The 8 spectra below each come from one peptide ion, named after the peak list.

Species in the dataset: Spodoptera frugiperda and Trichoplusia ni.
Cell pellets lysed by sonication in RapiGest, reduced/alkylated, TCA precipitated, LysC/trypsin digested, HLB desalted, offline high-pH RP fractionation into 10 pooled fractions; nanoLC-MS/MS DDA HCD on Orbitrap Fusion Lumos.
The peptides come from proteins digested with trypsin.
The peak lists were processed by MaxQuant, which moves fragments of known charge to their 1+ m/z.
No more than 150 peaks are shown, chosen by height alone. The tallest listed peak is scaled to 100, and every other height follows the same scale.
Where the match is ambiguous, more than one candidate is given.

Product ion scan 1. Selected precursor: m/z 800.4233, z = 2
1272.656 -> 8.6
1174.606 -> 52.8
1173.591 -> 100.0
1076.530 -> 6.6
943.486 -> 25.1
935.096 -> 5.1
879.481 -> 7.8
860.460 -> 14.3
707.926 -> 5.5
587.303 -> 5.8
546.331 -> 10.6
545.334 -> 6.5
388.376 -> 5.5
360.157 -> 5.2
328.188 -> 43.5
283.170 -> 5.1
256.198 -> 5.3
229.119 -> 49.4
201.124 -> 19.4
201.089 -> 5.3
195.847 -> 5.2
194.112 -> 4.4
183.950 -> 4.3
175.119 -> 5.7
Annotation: y1 +R (175.119) | y7 (860.460) | y9 +TD (1076.530) | y10 +P (1173.591) | y10^2 (587.303) | y11 +V (1272.656) | b2 +DL (229.119) | b3 +V (328.188) | a2 (201.124) | int(EA) (201.089)
First choice: DLVVPTDSEAWLVR
Probability correct: 90%
Modifications: none
Matched intensity: 64%
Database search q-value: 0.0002
Protein: Alpha-tocopherol transfer protein-like isoform X1 (LOC113493220, A0A7E5VF27)
Species: Trichoplusia ni

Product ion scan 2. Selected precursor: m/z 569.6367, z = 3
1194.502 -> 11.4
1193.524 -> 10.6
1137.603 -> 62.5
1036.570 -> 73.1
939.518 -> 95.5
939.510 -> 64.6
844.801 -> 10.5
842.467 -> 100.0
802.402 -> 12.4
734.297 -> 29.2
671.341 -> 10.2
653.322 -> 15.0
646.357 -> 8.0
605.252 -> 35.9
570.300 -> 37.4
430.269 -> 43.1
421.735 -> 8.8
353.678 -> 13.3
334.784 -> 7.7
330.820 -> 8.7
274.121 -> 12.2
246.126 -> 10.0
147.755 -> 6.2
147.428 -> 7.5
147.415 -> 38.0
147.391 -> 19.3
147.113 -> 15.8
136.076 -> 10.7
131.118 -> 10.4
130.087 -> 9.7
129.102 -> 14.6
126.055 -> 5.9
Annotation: y1 +K (147.113) | y4 +PSV (430.269) | y8 (842.467) | y8^2 (421.735) | y9 +P (939.518) | y10 +P (1036.570) | y11 +T (1137.603) | b6 (671.341) | y1-H2O (129.102) | y1-NH3 (130.087) | b6-H2O (653.322)
First choice: EKNPTTPPPDSIPSVK
Probability correct: 90%
Modifications: none
Matched intensity: 55%
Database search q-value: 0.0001
Protein: AFG3-like protein 2 (LOC113499196, A0A7E5W568)
Species: Trichoplusia ni

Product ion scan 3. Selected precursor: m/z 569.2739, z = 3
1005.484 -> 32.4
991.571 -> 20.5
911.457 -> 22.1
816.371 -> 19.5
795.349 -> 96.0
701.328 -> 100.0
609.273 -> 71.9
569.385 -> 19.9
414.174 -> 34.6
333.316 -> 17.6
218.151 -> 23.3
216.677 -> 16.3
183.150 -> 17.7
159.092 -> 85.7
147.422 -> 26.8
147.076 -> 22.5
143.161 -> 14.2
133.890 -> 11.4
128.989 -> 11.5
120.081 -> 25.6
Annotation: y2 +AK (218.151) | y5 +MME (609.273) | y6 +W (795.349) | y8 +PL (1005.484) | b6 (701.328) | b8 +PL (911.457) | a2 (147.076) | int(FEH) (414.174) | imm(F) (120.081) | imm(W) (159.092)
First choice: SSFEHIPLWMMEAK
Probability correct: 90%
Modifications: none
Matched intensity: 75%
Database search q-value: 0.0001

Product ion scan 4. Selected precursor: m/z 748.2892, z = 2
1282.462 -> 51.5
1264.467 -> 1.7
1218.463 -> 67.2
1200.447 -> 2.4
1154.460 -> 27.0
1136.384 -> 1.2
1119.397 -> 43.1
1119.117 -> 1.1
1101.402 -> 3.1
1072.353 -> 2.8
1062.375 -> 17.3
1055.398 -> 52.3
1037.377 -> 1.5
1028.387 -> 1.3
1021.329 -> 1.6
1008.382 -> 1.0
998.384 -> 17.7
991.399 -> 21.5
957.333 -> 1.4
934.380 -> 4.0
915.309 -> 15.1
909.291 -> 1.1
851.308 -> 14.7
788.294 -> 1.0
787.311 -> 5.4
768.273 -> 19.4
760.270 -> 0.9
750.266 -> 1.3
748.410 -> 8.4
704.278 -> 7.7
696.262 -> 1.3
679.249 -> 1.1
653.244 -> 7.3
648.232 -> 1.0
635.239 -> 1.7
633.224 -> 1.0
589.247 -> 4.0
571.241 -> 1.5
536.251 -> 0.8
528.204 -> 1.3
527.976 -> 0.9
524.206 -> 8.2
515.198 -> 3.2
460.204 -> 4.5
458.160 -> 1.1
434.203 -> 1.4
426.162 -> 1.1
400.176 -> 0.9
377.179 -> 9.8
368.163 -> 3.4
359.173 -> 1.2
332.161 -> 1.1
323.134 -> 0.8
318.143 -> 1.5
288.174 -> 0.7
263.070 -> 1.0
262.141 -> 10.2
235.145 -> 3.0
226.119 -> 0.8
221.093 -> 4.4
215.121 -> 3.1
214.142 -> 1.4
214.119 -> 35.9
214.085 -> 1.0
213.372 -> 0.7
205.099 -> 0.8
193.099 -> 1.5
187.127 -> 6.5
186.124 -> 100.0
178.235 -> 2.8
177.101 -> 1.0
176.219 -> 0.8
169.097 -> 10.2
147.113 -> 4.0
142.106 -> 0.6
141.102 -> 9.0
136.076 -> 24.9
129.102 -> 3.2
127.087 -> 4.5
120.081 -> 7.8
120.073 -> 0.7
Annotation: y1 +K (147.113) | y2 +D (262.141) | y4 +M(+15.99)D (524.206) | y5 +E (653.244) | y6 +D (768.273) | y7 +M(+15.99) (915.309) | y7^2 (458.160) | y8 +F (1062.375) | y10 +YG (1282.462) | b2 +NV (214.119) | b3 +Y (377.179) | b4 +G (434.203) | y1-H2O (129.102) | y4-CH4SO (460.204) | y5-CH4SO (589.247) | y5-H2O (635.239) | y6-CH4SO (704.278) | y6-H2O (750.266) | y7-CH4SO (851.308) | y7-CH4SO^2 (426.162) | y8-CH4SO (998.384) | y9-CH4SO (1055.398) | y10-CH4SO (1218.463) | y10-NH3^2 (633.224) | b3-H2O (359.173) | b9-H2O (1101.402) | a2 (186.124) | int(GF-CO) (177.101) | int(YG-CO) (193.099) | int(GF) (205.099) | int(YG) (221.093) | int(M(+15.99)D) (263.070) | int(YGF) (368.163) | int(YGFM(+15.99)) (515.198) | imm(F) (120.081) | imm(Y) (136.076) | a2+i (187.127) | b2+i (215.121)
First choice: NVYGFM(+15.99)DEM(+15.99)DDK
Probability correct: 99%
Modifications: oxidation on M6 and oxidation on M9
Matched intensity: 75%
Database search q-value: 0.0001
Protein: Reticulocalbin-3 (LOC113508566, A0A7E5X2Q6)
Species: Trichoplusia ni

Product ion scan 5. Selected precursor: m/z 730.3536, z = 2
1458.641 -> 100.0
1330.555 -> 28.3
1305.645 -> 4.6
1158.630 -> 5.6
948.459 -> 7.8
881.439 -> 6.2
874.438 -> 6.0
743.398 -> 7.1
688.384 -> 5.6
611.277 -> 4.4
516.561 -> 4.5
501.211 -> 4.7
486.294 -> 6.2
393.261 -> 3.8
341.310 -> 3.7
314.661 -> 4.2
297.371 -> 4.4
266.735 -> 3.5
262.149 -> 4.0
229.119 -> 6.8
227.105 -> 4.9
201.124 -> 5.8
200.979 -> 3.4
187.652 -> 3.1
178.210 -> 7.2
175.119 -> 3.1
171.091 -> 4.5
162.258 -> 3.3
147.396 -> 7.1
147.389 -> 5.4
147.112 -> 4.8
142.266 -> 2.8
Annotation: y1 +K (147.112) | y4 +PEL (486.294) | y7 +AAD (743.398) | y8 +M (874.438) | b2 +EV (229.119) | a2 (201.124)
First choice: EVLDEMAADPELK
Probability correct: 90%
Modifications: none
Matched intensity: 13%
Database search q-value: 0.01

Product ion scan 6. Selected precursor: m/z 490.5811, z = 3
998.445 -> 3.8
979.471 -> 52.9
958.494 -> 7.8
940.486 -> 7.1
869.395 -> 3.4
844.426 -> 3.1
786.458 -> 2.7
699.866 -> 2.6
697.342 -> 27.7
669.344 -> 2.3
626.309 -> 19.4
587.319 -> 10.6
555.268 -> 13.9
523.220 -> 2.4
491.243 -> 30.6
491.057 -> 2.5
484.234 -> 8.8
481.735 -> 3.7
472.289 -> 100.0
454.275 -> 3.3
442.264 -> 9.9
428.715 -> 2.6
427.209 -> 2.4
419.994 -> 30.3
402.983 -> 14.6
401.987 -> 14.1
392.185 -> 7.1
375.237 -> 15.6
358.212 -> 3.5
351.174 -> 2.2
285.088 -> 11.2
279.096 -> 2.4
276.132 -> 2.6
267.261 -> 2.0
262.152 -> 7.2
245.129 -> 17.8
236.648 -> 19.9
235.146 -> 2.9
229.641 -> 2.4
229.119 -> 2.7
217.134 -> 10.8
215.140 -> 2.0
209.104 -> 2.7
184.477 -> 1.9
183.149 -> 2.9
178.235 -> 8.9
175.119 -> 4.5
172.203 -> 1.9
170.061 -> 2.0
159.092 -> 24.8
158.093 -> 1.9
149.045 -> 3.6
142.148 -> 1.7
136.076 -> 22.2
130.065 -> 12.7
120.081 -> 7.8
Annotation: y1 +R (175.119) | y2 +S (262.152) | y3 +L (375.237) | y4 +P (472.289) | y4^2 (236.648) | y5 +D (587.319) | y7 +AW (844.426) | b3 +AGF (276.132) | b5 +AH (484.234) | b6 +A (555.268) | b7 +A (626.309) | b8 +A (697.342) | b10 +WD (998.445) | y1-NH3 (158.093) | y2-NH3 (245.129) | y3-NH3 (358.212) | y4-H2O (454.275) | a8 (669.344) | int(AH) (209.104) | int(FAHA) (427.209) | imm(F) (120.081) | imm(W) (159.092)
First choice: AGFAHAAAWDPLSR
Probability correct: 99%
Modifications: none
Matched intensity: 51%
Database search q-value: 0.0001
Protein: Attractin isoform X1 (LOC113494781, A0A7E5VL68)
Species: Trichoplusia ni

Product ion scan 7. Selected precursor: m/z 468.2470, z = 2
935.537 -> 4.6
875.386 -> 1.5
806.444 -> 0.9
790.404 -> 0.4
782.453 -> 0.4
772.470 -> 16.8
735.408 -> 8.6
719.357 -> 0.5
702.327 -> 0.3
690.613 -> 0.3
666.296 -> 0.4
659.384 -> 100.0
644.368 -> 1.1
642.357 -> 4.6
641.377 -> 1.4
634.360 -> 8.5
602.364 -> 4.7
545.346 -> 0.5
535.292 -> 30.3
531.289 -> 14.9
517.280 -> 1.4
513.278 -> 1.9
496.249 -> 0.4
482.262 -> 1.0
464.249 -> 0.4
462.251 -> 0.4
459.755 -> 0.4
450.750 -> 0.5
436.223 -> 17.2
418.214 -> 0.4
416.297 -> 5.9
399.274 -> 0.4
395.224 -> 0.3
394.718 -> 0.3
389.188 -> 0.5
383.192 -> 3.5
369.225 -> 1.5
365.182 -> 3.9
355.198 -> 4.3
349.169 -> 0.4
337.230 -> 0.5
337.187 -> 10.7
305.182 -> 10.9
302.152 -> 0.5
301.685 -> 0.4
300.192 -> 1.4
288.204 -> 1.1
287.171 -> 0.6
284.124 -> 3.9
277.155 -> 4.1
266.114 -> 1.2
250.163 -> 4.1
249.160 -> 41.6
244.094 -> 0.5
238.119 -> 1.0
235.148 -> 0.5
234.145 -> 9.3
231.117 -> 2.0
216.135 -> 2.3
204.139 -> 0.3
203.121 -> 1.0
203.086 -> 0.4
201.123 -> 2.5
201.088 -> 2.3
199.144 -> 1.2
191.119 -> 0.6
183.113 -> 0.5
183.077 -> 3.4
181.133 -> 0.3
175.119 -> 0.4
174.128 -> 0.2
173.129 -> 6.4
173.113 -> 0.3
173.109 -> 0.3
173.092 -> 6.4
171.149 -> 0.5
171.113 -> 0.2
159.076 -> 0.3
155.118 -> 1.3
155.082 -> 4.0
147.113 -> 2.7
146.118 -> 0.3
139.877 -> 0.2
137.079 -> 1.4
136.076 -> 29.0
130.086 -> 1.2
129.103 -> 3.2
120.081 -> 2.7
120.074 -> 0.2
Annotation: y1 +K (147.113) | y2 +S (234.145) | y3 +A (305.182) | y4 +M (436.223) | y5 +V (535.292) | y6 +V (634.360) | y7 +T (735.408) | y8 +A (806.444) | b2 +EA (201.088) | y1-H2O (129.103) | y1-NH3 (130.086) | y2-H2O (216.135) | y3-H2O (287.171) | y4-H2O (418.214) | y5-H2O (517.280) | y8-H2O^2 (394.718) | b2-H2O (183.077) | b3-H2O (284.124) | b4-H2O (383.192) | b5-H2O (482.262) | a2 (173.092) | int(TVV) (300.192) | int(VMA) (302.152) | int(VMAS) (389.188) | y2+i (235.148)
First choice: EATVVMASK
Probability correct: 99%
Modifications: none
Matched intensity: 29%
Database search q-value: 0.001
Protein: Uridine 5'-monophosphate synthase (LOC113492106, A0A7E5VAA5)
Species: Trichoplusia ni

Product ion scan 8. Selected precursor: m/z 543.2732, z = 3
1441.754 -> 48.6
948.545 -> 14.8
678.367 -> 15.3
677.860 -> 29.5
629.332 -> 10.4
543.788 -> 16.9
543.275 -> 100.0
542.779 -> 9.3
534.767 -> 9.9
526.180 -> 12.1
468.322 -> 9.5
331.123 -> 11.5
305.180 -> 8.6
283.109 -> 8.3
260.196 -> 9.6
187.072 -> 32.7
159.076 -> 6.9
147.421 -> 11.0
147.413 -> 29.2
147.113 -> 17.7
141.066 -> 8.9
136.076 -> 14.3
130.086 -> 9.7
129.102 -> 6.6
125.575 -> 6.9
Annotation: y1 +K (147.113) | y2 +I (260.196) | y8 (948.545) | y11^2 +DGH (629.332) | y12^2 +P (677.860) | y13 +S (1441.754) | b2 +AD (187.072) | y1-H2O (129.102) | y1-NH3 (130.086) | a2 (159.076) | precursor^3 (543.275) | imm(Y) (136.076) | y12^2+i (678.367)
First choice: ADSPDGHYVNAQIIK
Probability correct: 90%
Modifications: none
Matched intensity: 69%
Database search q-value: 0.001
Protein: protein-tyrosine-phosphatase (LOC113500185, A0A7E5W867)
Species: Trichoplusia ni